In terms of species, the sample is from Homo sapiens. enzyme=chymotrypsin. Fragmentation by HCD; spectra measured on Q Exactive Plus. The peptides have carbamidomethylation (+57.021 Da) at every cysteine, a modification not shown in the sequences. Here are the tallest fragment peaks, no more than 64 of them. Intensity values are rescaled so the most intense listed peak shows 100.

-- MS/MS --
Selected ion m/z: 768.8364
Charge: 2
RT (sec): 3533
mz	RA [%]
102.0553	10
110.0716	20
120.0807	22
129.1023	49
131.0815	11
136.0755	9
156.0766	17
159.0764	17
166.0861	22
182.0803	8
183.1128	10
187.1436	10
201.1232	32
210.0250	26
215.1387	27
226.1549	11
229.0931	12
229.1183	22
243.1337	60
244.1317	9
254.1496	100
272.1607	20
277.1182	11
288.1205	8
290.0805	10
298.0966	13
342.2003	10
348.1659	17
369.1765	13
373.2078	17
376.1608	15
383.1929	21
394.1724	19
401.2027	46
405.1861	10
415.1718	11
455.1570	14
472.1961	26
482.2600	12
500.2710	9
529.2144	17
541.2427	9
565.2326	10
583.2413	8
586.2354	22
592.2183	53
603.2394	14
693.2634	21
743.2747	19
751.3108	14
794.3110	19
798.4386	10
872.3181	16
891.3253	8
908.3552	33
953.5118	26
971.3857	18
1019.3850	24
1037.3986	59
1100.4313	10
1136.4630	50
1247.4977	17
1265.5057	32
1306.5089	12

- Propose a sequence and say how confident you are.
    GTIEVENTTHCEF [confident]

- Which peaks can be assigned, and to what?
  - y1, 166.0861
- y3, 455.1570
- y4, 592.2183
- y5, 693.2634
- y6, 794.3110
- y7, 908.3552
- y8, 1037.3986
- y9, 1136.4630
- y10, 1265.5057
- b2, 159.0764
- b3, 272.1607
- b4, 401.2027
- b5, 500.2710
- y2-H2O, 277.1182
- y7-NH3, 891.3253
- y8-H2O, 1019.3850
- y10-H2O, 1247.4977
- b3-H2O, 254.1496
- b4-H2O, 383.1929
- b5-H2O, 482.2600
- a2, 131.0815
- a4, 373.2078
- internal TI-CO, 187.1436
- internal EV-CO, 201.1232
- internal TI, 215.1387
- internal EV, 229.1183
- internal IE, 243.1337
- internal CE, 290.0805
- internal HC, 298.0966
- internal IEV, 342.2003
- imm E, 102.0553
- imm H, 110.0716
- imm F, 120.0807